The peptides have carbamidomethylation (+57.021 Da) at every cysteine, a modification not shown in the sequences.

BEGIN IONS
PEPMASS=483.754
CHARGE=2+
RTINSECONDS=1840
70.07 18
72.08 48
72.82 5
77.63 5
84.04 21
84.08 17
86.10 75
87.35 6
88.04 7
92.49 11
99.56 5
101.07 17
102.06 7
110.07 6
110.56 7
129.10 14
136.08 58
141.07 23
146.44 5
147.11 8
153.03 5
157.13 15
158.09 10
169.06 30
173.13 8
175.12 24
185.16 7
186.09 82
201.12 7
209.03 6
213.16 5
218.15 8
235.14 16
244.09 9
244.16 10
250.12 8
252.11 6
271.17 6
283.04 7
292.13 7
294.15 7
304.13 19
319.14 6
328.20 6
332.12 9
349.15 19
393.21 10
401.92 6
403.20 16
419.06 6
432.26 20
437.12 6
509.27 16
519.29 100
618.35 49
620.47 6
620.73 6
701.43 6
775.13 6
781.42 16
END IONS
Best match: ANYVSSGLR, firm
Modified residues: none
Bond coverage: 5 of 8
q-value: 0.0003
Taxon: Sparus aurata
Measured neutral mass: 965.493 Da
Stretches of unproven order: A1-N2, S6-L8
Identified fragments: [(72.08, "imm V"), (86.10, "imm L/I"), (136.08, "imm Y"), (158.09, "a2"), (169.06, "b2-NH3"), (175.12, "y1"), (186.09, "b2"), (271.17, "y2-NH3"), (328.20, "y3-NH3"), (332.12, "b3-NH3"), (349.15, "b3"), (432.26, "y4"), (519.29, "y5"), (618.35, "y6"), (781.42, "y7")]

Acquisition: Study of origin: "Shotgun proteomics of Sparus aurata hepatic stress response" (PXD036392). The sample was obtained from Sparus aurata. Experimental condition: material: liver; trial: overcrowding; time: 54 days. Digestion: trypsin. Instrument of acquisition: Q Exactive.